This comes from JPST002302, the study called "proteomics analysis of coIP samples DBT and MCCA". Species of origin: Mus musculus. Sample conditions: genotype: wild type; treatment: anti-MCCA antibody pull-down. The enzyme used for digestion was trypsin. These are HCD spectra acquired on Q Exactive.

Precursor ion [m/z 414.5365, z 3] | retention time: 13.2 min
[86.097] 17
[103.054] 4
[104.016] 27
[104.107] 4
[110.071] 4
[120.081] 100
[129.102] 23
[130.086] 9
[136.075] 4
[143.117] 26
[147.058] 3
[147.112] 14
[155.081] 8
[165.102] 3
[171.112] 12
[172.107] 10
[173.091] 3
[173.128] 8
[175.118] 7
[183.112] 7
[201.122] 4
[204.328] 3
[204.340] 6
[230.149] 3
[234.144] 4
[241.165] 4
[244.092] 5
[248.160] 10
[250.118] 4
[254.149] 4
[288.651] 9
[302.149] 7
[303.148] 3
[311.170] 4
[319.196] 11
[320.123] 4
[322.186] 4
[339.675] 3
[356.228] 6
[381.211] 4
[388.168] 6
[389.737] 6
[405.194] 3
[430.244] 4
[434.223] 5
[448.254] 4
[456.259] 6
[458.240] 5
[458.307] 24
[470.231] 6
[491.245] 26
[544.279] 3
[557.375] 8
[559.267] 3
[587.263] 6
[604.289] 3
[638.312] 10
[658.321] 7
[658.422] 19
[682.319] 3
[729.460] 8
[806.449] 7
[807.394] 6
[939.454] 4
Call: C[Carbamidomethyl]K[Methyl]PGFFGDATK 90%
PTMs: carbamidomethylation on C1 and methylation on K2
Formula: C56H84N14O16S
Calculated mass: 1240.5910 Da
Explained intensity: 43%
Backbone bonds with an ion: 7 of 10
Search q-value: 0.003
Observed mass: 1240.588 Da
Peak annotations:
| m/z | ion |
|---|---|
| 120.08 | imm. F |
| 129.10 | y1-H2O |
| 130.09 | y1-NH3 |
| 147.11 | y1 |
| 230.15 | y2-H2O |
| 244.09 | internal GDA |
| 248.16 | y2 |
| 302.15 | internal PGF |
| 303.15 | b2 |
| 319.20 | y3 |
| 320.12 | internal FGD |
| 434.22 | y4 |
| 470.23 | y9^2 |
| 491.25 | y5 |
| 587.26 | b5-NH3 |
| 604.29 | b5 |
| 638.31 | y6 |
| 939.45 | y9 |